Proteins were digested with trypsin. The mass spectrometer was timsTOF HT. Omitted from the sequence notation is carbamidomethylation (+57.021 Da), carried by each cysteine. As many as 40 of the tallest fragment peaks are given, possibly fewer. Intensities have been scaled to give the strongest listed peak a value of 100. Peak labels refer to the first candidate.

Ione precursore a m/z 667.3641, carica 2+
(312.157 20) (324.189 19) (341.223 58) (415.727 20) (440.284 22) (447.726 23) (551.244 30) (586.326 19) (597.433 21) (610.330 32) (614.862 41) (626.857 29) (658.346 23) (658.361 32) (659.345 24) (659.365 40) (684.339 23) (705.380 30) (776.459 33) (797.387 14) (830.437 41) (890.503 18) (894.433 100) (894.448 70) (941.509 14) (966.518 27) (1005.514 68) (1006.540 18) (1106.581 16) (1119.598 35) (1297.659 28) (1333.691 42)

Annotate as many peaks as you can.
551.24: y4 | 797.39: y6 +FV | 894.43: y7 +P | 447.73: y7++ | 1106.58: y9 +LV | 341.22: b3 +QVL | 440.28: b4 +V | 830.44: y7-CH4SO | 324.19: b3-NH3 | 658.36: parent-H2O++

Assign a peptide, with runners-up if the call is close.
QVLVPFVEQM[Oxidation]K
Probability correct: 0.99
Competing matches: none close

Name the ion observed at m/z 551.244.
The signal at m/z 551.244 corresponds to y4, namely the last 4 residues (EQMK), charge 1+.

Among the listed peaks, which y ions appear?
y4, y6, y7 and y9.

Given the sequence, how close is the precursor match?
With a calculated m/z of 667.3629, the error comes to +1.9 ppm.